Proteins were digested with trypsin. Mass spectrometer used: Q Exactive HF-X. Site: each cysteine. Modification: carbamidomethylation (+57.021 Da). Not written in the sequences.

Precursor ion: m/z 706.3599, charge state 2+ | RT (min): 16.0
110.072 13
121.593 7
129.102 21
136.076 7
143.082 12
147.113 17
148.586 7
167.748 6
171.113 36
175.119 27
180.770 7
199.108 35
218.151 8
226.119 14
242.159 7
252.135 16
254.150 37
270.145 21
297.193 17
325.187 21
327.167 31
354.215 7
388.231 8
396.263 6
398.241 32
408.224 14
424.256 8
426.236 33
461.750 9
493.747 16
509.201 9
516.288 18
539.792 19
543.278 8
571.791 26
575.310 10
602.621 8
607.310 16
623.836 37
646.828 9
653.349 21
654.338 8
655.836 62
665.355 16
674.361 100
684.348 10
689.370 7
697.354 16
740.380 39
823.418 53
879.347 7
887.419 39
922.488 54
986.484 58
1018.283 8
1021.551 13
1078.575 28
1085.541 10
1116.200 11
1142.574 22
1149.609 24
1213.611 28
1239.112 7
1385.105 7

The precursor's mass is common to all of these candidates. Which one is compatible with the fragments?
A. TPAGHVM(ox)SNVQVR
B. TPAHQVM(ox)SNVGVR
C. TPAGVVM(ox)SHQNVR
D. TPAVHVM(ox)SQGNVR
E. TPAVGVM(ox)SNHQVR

TPAGVVM(ox)SHQNVR, candidate C. Ion matches (b and y): 11 for A, 8 for B, 18 for C, 9 for D and 14 for E.

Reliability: very strong, 99%
Peak assignments: precursor-CH4SO++ 674.36 | y12++ 655.84 | y8 986.48 | y8-CH4SO 922.49 | y7-CH4SO 823.42 | y6 740.38 | y7 887.42 | y12-CH4SO++ 623.84 | a2 171.11 | b2 199.11 | b5 426.24 | a5 398.24 | b4 327.17 | y11 1213.61 | y10-CH4SO 1078.58 | y1 175.12 | y10++ 571.79 | y11-CH4SO 1149.61 | y10 1142.57 | y5 653.35 | b3 270.15 | PAGV internal 325.19 | y10-CH4SO++ 539.79 | y4 516.29 | y11++ 607.31 | precursor-H2O++ 697.35 | b3-H2O 252.14 | y8++ 493.75 | PAG internal 226.12 | b5-H2O 408.22 | Imm-H 110.07 | y9-CH4SO 1021.55 | y11-CH4SO++ 575.31 | y8-CH4SO++ 461.75 | y12-H2O++ 646.83 | PAGVV internal 424.26 | y3 388.23 | y9++ 543.28